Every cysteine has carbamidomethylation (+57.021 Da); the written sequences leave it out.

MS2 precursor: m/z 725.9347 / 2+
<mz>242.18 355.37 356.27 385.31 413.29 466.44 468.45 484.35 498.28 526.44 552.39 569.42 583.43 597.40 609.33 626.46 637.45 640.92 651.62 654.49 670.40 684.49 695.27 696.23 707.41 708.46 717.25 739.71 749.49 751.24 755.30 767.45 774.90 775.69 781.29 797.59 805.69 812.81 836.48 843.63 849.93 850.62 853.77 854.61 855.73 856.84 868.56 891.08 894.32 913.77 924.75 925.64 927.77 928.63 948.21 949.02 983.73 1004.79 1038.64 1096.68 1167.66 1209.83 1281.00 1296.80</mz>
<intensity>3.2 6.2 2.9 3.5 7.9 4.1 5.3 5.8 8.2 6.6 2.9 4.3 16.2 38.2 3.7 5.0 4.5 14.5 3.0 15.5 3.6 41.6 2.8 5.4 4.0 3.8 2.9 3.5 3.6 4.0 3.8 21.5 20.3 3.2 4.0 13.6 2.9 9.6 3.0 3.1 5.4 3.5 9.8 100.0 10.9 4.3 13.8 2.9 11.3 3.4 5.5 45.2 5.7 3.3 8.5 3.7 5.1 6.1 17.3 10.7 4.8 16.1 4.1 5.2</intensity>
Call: AVLELAGITDILSK[Label:13C(6)15N(2)] (0.99)
Modifications: a heavy SILAC label on K14
Elemental formula: C59[13C]6H115N13[15N]2O21
Calculated monoisotopic mass: 1449.8534 Da
Precursor mass error: +1.0 ppm
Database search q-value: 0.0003
Order not fixed by the main ion series: A1-V2
Fragment matches:
mz,ion
242.18,y2
355.37,y3
385.31,a4
413.29,b4
468.45,y4
498.28,a5
526.44,b5
569.42,a6
583.43,y5
597.40,b6
626.46,a7
640.92,y12²⁺
654.49,b7
684.49,y6
749.49,b8-H2O
767.45,b8
797.59,y7
850.62,b9-H2O
854.61,y8
855.73,y8 iso1
868.56,b9
925.64,y9
983.73,b10
1038.64,y10
1096.68,b11
1167.66,y11
1209.83,b12
1296.80,b13

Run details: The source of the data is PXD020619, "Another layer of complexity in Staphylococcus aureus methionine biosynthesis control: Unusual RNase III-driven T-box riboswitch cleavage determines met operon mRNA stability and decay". Sample organism: Staphylococcus aureus subsp. aureus str. Newman. Proteins were proteolysed with trypsin. The spectra were recorded with CID fragmentation. Fragments were measured at unit resolution, so match them within 0.5 m/z.